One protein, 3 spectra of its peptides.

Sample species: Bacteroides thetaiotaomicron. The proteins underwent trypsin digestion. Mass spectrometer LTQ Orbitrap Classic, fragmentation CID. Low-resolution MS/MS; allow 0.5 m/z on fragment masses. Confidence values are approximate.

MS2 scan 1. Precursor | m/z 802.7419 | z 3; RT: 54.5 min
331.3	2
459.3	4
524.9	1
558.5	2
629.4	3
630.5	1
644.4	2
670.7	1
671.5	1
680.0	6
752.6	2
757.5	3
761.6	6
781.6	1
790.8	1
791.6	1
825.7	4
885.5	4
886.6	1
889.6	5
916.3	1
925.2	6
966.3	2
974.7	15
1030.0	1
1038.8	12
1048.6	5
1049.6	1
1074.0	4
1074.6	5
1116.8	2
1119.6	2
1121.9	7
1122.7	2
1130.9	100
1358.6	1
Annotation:
ion	m/z
y3 +ALK	331.3
y4 +Q	459.3
y5 +V	558.5
y6 +A	629.4
y7 +Q	757.5
y8 +Q	885.5
y9 +Y	1048.6
b12	1358.6
b12++	680.0
b13++ +Y	761.6
b14++ +Q	825.7
b15++ +Q	889.6
b16++ +A	925.2
b17++ +V	974.7
b18++ +Q	1038.8
b19++ +A	1074.0
b20++ +L	1130.9
y6 isotope	630.5
y8 isotope	886.6
y9 isotope	1049.6
Sequence: LRAEEQVQDM[Oxidation]AAYQQAVQALK (99%)

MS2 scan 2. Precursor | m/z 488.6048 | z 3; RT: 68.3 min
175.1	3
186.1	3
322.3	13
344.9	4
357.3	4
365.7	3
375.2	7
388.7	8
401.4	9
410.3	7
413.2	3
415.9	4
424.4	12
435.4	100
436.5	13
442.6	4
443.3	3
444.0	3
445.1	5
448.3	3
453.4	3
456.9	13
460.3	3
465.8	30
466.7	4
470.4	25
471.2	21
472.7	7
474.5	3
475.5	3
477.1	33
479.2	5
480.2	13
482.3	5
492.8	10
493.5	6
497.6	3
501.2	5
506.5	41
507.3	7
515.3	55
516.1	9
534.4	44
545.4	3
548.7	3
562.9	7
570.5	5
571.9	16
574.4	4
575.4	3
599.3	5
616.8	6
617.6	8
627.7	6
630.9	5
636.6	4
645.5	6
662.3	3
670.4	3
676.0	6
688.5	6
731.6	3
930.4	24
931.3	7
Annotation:
ion	m/z
y1 +R	175.1
y2 +F	322.3
y3 +I	435.4
y4 +V	534.4
y7++ +ANQ	424.4
y9++ +LE	545.4
b3 +QFV	375.2
b6 +LEA	688.5
b8 +NQ	930.4
b8++	465.8
b9++ +V	515.3
b10++ +I	571.9
b4-H2O	470.4
b8-H2O++	456.9
b9-H2O++	506.5
y8-H2O++ or y8-NH3++	480.2
y3 isotope	436.5
b8 isotope	931.3
Sequence: QFVLEANQVIFR (99%)

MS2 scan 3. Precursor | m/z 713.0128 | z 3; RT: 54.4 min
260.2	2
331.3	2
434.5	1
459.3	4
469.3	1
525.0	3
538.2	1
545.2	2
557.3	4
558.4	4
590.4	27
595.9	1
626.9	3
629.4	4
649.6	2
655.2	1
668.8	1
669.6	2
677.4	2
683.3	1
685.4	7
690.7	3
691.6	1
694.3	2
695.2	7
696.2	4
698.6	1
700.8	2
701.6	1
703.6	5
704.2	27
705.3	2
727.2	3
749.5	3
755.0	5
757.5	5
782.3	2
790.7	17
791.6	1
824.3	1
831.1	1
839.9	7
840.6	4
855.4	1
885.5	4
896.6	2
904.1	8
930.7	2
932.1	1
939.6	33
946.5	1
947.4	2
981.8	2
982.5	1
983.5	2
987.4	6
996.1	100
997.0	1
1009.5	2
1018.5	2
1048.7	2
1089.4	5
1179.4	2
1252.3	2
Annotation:
ion	m/z
y3 +ALK	331.3
y4 +Q	459.3
y5 +V	558.4
y6 +A	629.4
y7 +Q	757.5
y8 +Q	885.5
y9++ +Y	525.0
y13++	727.2
b5	557.3
b6 +Q	685.4
b9 +DM[Oxidation]A	1018.5
b10 +A	1089.4
b11++ +Y	626.9
b13++ +QQ	755.0
b14++ +A	790.7
b15++ +V	839.9
b16++ +Q	904.1
b17++ +A	939.6
b18++ +L	996.1
Sequence: AEEQVQDM[Oxidation]AAYQQAVQALK (99%)

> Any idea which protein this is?
DUF4251 domain-containing protein (BatF92_14120, A0A0P0FC02).

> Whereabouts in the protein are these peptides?
LRAEEQVQDMAAYQQAVQALK (44-64), AEEQVQDMAAYQQAVQALK (46-64), QFVLEANQVIFR (67-78).

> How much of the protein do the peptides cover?
In residues: 33 of 196, or 17%.